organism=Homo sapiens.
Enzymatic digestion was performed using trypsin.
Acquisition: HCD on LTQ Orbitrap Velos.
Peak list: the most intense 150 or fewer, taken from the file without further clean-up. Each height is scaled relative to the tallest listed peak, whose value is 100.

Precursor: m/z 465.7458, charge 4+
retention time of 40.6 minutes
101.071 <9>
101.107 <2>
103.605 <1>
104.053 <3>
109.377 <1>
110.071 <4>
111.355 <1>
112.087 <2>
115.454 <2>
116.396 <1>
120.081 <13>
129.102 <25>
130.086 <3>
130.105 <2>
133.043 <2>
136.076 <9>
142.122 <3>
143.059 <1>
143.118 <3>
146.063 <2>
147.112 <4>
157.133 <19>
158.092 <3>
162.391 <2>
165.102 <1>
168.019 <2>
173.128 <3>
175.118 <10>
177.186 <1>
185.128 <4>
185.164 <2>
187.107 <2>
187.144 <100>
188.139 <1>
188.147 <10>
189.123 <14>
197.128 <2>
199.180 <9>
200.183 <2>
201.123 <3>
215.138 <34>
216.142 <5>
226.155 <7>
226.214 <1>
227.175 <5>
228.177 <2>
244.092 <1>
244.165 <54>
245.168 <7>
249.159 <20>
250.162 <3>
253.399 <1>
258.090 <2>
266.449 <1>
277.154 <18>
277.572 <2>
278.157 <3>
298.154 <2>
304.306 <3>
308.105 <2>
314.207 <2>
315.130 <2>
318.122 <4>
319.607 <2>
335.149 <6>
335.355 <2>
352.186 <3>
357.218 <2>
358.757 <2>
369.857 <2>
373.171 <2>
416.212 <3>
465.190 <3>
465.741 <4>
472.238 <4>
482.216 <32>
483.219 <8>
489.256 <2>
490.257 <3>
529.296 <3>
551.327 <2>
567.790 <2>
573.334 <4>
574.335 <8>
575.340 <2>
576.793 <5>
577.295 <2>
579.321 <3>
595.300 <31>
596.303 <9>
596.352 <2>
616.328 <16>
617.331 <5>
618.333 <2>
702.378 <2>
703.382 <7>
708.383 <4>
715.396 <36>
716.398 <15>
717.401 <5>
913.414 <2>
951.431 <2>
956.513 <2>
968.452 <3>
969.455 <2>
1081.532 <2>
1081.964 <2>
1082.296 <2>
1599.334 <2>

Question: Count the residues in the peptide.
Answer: 15 residues in total.

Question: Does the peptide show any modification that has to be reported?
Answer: Yes, as follows: carbamidomethylation on C14.

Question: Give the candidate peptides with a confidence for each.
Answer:
* AIKEHKMDQAIIFC[Carbamidomethyl]R | near certain

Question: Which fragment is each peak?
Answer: 482.216 y3, 595.300 y4, 157.133 a2, 120.081 immonium F, 175.118 y1, 101.071 immonium Q, 596.303 y4 M+1, 483.219 y3 M+1, 335.149 y2, 576.793 b10++, 318.122 y2-NH3, 110.071 immonium H, 185.128 b2, 708.383 y5, 465.741 precursor++++, 579.321 b5, 158.092 y1-NH3, 104.053 immonium M, 112.087 immonium R-NH3, 577.295 b10++ M+1, 133.043 immonium C(cam), 567.790 b10-H2O++, 315.130 int DQA, 551.327 a5, 298.154 y4++, 101.107 immonium K

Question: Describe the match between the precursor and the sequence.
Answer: m/z (calc) = 465.7459; error = -0.3 ppm.

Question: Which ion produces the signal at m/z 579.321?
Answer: Identity of m/z 579.321: b5 - the first 5 residues (AIKEH), charge 1+.